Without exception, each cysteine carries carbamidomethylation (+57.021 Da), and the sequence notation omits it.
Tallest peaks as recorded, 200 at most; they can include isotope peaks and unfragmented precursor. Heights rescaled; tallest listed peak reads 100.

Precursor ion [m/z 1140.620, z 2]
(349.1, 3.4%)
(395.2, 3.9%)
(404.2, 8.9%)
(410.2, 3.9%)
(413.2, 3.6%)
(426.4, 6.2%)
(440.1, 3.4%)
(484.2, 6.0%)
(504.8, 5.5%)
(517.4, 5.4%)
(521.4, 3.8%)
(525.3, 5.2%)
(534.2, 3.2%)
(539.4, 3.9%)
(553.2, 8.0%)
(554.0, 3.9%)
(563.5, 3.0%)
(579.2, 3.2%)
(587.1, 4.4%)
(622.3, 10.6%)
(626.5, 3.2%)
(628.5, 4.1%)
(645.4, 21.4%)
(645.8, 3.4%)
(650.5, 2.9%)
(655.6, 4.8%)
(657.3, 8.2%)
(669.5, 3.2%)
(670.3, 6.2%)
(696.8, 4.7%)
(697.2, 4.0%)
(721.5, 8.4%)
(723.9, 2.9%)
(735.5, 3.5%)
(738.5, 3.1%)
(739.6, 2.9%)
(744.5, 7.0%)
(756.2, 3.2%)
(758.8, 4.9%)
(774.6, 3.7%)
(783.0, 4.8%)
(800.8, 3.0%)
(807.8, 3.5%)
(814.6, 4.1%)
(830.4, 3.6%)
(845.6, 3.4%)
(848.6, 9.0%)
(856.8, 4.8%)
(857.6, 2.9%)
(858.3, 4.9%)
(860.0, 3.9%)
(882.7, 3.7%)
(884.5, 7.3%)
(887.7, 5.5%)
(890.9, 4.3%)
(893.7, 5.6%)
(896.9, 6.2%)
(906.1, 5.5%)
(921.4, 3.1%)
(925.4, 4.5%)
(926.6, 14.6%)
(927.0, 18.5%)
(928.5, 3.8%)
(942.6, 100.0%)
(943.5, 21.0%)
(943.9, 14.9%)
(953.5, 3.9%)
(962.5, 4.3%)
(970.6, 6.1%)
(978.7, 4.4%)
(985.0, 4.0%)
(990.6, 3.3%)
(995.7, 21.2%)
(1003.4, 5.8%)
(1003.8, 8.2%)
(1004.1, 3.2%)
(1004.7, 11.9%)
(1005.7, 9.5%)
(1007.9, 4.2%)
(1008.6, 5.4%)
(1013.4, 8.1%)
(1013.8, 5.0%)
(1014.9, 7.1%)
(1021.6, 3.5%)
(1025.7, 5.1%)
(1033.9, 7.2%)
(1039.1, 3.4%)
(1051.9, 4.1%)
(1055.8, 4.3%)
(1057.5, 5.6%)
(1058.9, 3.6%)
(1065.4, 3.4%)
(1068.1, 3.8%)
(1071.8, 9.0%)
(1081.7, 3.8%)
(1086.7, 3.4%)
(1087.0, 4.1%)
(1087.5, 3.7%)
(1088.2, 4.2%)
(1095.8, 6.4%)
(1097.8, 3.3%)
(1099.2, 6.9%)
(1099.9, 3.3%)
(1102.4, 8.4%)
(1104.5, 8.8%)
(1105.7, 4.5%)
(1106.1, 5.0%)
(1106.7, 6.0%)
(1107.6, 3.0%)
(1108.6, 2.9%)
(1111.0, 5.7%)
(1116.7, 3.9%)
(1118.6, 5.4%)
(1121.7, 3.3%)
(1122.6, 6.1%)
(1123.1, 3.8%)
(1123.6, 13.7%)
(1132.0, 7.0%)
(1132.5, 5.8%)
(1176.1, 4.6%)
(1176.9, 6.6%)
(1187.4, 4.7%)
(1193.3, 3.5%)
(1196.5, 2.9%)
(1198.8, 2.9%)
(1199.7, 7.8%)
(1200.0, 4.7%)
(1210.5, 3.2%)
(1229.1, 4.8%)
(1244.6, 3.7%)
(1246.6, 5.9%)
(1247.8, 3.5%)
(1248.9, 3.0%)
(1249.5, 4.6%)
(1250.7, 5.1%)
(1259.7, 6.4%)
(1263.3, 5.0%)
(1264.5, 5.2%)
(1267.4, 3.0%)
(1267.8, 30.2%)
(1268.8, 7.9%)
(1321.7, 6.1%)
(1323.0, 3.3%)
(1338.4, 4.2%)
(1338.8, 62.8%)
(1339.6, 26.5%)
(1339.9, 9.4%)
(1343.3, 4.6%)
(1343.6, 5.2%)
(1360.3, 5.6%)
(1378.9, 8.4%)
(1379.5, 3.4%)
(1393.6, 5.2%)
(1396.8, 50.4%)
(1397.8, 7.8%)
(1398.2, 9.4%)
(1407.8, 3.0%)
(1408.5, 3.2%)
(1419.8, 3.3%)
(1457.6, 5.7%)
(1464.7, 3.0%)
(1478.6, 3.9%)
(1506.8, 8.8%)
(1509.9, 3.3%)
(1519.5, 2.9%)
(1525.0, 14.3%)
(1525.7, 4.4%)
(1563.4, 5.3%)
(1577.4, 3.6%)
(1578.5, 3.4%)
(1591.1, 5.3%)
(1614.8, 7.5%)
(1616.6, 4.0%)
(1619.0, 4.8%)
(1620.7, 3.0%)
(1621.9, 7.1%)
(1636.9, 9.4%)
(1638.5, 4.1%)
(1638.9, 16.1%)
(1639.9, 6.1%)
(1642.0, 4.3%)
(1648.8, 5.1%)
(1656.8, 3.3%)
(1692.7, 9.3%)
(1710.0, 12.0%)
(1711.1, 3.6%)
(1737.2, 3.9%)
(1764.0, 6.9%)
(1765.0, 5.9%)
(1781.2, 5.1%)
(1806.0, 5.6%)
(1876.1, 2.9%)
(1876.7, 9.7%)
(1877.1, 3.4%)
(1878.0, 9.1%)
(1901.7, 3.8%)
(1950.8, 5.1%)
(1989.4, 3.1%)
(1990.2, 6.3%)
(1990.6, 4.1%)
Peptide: LTVDAAANKEEPVPTVQIIGSK
Est. probability: 0.99
PTMs: none
Formula: C100H170N26O34
Calculated monoisotopic mass: 2279.2373 Da
Explained intensity: 34%
Backbone bonds with an ion: 12 of 21
Protein: ATP synthase subunit gamma (AB1Y20_003117, A0AB34JB12)
Location: 93-114
Order taken from the database: L1-D4, E11-V13, I19-K22
What each peak is: y4 404.2; y5 517.4; y6 645.4; y7 744.5; y8 845.6; y9 942.6; y12 1267.8; y13 1396.8; y14 1525.0; y15 1638.9; y16 1710.0; y18^2 927.0; b9 884.5; b10 1013.4; b13 1338.8; y13-H2O 1378.9; y14-H2O 1506.8; y15-NH3 1621.9; b8-H2O 738.5; b13-NH3 1321.7; b19^2 or b10-H2O 995.7; y9+i 943.5; y12+i 1268.8; y13+i 1397.8; y15+i 1639.9; y16+i 1711.1

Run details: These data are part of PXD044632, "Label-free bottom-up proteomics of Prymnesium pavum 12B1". Species: Prymnesium parvum. Bottom-up label-free proteomics of the haptophyte alga Prymnesium parvum strain 12B1, aimed at finding tryptic peptides that confirm expression of the putative giant PKZILLA polyketide synthase proteins. One cell pellet was digested and injected three times as technical replicates. Sample details: strain: 12B1; material: lyophilized cell pellet; extract: tryptic peptides (urea/SDS lysate). Protein cleavage by trypsin. Precursors were fragmented using CID; instrument: Orbitrap Fusion. Fragment masses are of low resolution, good to about 0.5 m/z.